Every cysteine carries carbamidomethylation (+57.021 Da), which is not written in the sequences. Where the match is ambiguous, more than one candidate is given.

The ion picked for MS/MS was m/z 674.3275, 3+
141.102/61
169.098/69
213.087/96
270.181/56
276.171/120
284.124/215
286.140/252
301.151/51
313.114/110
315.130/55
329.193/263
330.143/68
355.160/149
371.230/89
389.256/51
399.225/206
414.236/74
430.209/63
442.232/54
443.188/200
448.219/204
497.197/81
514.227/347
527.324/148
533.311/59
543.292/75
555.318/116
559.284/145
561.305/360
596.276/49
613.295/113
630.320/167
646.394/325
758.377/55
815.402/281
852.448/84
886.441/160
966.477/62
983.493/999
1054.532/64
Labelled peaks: {"y3 +PGR": 329.193, "y5 +TE": 559.284, "y6 +A": 630.320, "y7 +Q": 758.377, "y8 +G": 815.402, "y9 +A": 886.441, "y10 +P": 983.493, "y11 +A": 1054.532, "b3 +[Acetyl]-ASN": 315.130, "b4 +Q": 443.188, "b5 +A": 514.227, "b6 +V": 613.295, "b5-NH3": 497.197, "b6-NH3": 596.276, "int AP-CO": 141.102, "int AP": 169.098, "int PD": 213.087, "int APD": 284.124, "int QAT": 301.151, "int SNQ": 330.143, "int APDA": 355.160}
Top hit: [Acetyl]-ASNQAVAPDAAPAGQATEPGR, very high
Formula: C83H133N27O32; Theoretical neutral mass: 2019.9610 Da; Mass error: -0.2 ppm; Explained intensity: 60%; Bond coverage: 12 of 20; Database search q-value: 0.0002; Protein match: dihydroxy-acid dehydratase (SMACR_02039, A0A8S8ZSF6); Species: Sordaria macrospora; Neutral mass: 2019.961 Da

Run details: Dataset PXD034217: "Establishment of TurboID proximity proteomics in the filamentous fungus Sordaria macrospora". Sample from Sordaria macrospora. The sample: material: mycelium; medium: Sordaria Westergaard's medium with 50 nM biotin and 40 mg/L arginine; time: 4 days growth; treatment: biotin boost 10 µM, 30 min; extract: biotin affinity purification (Strep-Tactin). Cleavage enzyme: trypsin. MS used: Q Exactive HF. Fragment m/z values are singly charged equivalents where a charge could be assigned, and as recorded otherwise.